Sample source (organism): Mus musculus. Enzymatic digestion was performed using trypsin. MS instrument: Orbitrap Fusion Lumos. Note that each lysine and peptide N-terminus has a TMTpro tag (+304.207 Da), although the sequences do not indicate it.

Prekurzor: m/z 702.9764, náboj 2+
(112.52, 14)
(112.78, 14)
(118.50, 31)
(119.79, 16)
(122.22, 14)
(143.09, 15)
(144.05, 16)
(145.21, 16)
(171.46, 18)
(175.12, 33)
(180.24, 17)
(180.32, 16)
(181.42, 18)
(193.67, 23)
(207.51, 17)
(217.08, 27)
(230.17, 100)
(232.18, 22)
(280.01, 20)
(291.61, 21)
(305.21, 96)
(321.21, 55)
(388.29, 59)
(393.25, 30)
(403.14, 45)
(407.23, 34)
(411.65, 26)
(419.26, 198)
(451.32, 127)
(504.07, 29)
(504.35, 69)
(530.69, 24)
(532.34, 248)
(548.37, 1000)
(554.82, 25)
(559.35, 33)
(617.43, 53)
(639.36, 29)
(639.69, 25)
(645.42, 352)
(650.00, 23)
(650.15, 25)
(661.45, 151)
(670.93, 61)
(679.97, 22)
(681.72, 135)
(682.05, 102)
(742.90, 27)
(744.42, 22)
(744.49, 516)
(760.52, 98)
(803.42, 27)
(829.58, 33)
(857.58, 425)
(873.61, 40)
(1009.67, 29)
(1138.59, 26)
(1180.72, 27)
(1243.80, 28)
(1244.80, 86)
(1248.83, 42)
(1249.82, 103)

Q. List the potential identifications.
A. NLIVIPK, confident, 99%

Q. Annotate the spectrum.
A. 305.21 intact tag, 419.26 b1, 451.32 y1, 504.35 a2, 532.34 b2, 548.37 y2, 617.43 a3, 645.42 b3, 661.45 y3, 744.49 b4, 760.52 y4, 829.58 a5, 857.58 b5, 873.61 y5

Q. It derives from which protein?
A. 1,5-anhydro-D-fructose reductase (Akr1e2, Q9DCT1), residues 242 to 248; number of other genes with the same peptide: 1.

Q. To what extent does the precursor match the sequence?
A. Using the theoretical m/z of 702.9753, one obtains an error of +1.5 ppm.

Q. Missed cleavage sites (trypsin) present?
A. None.

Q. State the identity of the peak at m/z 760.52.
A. The signal at m/z 760.52 corresponds to y4, namely the last 4 residues (VIPK), charge 1+.